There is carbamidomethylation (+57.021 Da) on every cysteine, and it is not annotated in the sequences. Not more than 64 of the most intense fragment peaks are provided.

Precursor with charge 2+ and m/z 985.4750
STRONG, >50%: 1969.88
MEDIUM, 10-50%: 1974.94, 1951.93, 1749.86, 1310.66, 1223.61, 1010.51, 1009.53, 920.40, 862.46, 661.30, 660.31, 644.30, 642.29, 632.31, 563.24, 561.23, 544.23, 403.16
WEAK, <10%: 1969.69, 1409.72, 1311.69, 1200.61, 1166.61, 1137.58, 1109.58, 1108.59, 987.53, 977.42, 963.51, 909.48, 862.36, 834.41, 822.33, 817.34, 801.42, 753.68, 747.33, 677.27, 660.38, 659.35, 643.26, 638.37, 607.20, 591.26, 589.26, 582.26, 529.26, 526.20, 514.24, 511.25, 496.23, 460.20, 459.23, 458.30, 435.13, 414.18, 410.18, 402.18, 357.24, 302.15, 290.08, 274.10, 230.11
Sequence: AMTQEVSDVFSDTTTPIK [0.99]
Theoretical neutral mass: 1968.9350 Da
Precursor error: +0.2 ppm
Bond coverage: 9 of 17
Source protein: Vinculin (VCL, P18206)
Protein's organism: Homo sapiens
Residues the ladder does not order: A1-E5, S11-D12, P16-K18
Fragment ions: 357.24 [y3], 414.18 [b4-H2O], 458.30 [y4], 561.23 [b5], 632.31 [a6], 642.29 [b6-H2O], 643.26 [b6-NH3], 660.31 [b6], 660.38 [y6], 747.33 [b7], 862.36 [b8], 862.46 [y8], 1009.53 [y9], 1108.59 [y10], 1223.61 [y11], 1310.66 [y12], 1409.72 [y13], 1749.86 [y16-H2O]

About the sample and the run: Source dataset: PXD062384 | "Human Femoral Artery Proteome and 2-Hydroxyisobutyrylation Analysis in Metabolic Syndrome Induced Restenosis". Sample species: Homo sapiens. Proteins were subjected to digestion with trypsin. The peptides were measured on timsTOF Pro. Multiply charged fragments may be listed at their singly charged m/z, since the data were charge-deconvoluted.